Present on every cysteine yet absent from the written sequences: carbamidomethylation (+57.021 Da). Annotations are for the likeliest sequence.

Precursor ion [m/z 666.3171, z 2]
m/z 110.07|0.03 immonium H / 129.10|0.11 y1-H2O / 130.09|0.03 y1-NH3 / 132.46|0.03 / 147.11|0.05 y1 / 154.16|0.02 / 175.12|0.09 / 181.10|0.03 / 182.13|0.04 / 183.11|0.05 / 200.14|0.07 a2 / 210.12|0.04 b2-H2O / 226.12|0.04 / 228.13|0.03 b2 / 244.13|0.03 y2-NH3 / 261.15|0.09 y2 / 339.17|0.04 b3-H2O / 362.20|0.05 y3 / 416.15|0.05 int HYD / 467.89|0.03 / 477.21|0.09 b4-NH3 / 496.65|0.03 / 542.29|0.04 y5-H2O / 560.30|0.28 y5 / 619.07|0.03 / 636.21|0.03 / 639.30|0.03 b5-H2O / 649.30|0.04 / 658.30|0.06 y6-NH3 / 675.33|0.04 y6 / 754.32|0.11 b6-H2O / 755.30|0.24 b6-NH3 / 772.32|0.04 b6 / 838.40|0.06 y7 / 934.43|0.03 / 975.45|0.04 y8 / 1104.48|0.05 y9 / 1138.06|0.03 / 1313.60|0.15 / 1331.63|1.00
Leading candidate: QVEHYDPTTNK
Probability: 99%
Molecular formula: C57H86N16O21 | Precursor error: +3.2 ppm | Matched intensity: 51% | Bond coverage: 8 of 10 | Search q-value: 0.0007 | Neutral mass: 1330.620 Da | Order not shown by the fragments: Q1-V2, P7-T8

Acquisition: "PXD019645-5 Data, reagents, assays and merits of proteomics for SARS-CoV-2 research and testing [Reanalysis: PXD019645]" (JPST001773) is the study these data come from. The proteins had been digested by trypsin. The mass spectrometer used for acquisition was Orbitrap Fusion Lumos.